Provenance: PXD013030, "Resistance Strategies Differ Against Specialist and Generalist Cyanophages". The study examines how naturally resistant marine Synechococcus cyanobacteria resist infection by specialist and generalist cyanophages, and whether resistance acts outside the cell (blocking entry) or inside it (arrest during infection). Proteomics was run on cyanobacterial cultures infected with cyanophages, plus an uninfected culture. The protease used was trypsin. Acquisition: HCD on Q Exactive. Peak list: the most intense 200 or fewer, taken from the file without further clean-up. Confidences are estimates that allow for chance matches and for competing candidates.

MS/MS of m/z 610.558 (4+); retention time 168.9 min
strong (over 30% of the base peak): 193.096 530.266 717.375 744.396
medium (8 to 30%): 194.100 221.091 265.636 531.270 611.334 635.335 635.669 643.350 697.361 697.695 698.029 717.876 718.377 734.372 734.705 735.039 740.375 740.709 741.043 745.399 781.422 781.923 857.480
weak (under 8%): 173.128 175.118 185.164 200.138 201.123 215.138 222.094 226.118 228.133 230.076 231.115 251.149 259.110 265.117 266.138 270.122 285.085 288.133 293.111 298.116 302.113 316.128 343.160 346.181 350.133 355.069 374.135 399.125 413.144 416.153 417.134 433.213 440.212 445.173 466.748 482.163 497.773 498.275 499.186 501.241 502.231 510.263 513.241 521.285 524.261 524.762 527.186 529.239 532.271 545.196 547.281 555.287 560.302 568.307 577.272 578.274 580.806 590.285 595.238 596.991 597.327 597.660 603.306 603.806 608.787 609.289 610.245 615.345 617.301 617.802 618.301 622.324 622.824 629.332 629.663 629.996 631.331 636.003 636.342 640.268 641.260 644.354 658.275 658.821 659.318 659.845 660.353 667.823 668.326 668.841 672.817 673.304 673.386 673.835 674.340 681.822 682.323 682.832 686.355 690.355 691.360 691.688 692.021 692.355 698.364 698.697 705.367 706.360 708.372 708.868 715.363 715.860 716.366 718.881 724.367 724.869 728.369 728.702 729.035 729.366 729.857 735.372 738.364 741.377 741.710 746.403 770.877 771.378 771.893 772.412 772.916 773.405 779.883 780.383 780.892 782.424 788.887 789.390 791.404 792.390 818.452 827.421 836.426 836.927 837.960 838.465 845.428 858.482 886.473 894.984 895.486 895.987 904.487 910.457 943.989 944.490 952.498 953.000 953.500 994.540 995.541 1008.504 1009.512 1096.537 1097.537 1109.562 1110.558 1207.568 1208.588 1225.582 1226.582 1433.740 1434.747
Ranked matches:
#1 GYEWDNIKPQVDHITLPSGNR - 0.99
Modifications: none
Explained intensity: 67%
Bond coverage: 16 of 20
Measured neutral mass: 2438.203 Da
Order not shown by the fragments: G1-Y2, P9-V11, G19-N20
Matched peaks:
- a2+, 193.096
- y7+, 744.396
- y5+, 530.266
- y13++, 717.375
- y19+++ M+1, 740.709
- b2+, 221.091
- y18+++ M+1, 697.695
- y19+++, 740.375
- y13++ M+1, 717.876
- y18+++, 697.361
- y7+ M+1, 745.399
- y14++, 781.422
- y19+++ M+2, 741.043
- y8+, 857.480
- y6+, 643.350
- y18+++ M+2, 698.029
- y14++ M+1, 781.923
- y17+++, 635.335
- y5+ M+1, 531.270
- y17+++ M+1, 635.669
- a2+ M+1, 194.100
- y13++ M+2, 718.377
- y5++, 265.636
- y17++, 952.498
- y17+++ M+2, 636.003
- y4+, 433.213
- int(EW-H2O), 298.116
- y17++ M+1, 953.000
- b3+, 350.133
- y9++, 497.773
- y19+++ M+3, 741.377
- y16+++, 596.991
- y8+ M+1, 858.482
- int(DN), 230.076
- y14++ M+2, 782.424
- int(EW-CO), 288.133
- y9+, 994.540
- y18+++ M+3, 698.364
- y16+++ M+1, 597.327
- y1+, 175.118
- y6+ M+1, 644.354
- int(PQVDH), 577.272
- y14-H2O++, 772.412
- y13-H2O++, 708.372
- y16++ M+1, 895.486
- y7+ M+2, 746.403
- y15++ M+1, 838.465
- y17++ M+2, 953.500
- y13+, 1433.740
- y16++, 894.984
- y15++, 837.960
- y9++ M+1, 498.275
- b2+ M+1, 222.094
- int(WDN), 416.153
- int(PQVD), 440.212
- y13-H2O++ M+1, 708.868
- int(DNI), 343.160
- int(PQVDHI), 690.355
- y10+, 1109.562
- y14-H2O++ M+1, 772.916
- y13+ M+1, 1434.747
- y5-NH3+, 513.241
- y12-H2O++, 659.845
- int(WD), 302.113
- int(YE-CO), 265.117
- y16+++ M+2, 597.660
- y5++ M+1, 266.138
- y17+++ M+3, 636.342
- y10+ M+1, 1110.558
- int(WDNI), 529.239
- y5+ M+2, 532.271
- int(PQ), 226.118
- int(EWDN), 545.196
- y16-NH3++, 886.473
- int(YE), 293.111
- y17-NH3++, 943.989
- int(NI-CO), 200.138
- y3+, 346.181
- y10++, 555.287
- y17-NH3++ M+1, 944.490
- y9+ M+1, 995.541
- y13++ M+3, 718.881
- y16++ M+2, 895.987
- int(EW), 316.128
- int(IT), 215.138
- int(NI), 228.133
- y14+++, 521.285
- int(PQVDH) M+1, 578.274
- int(HI), 251.149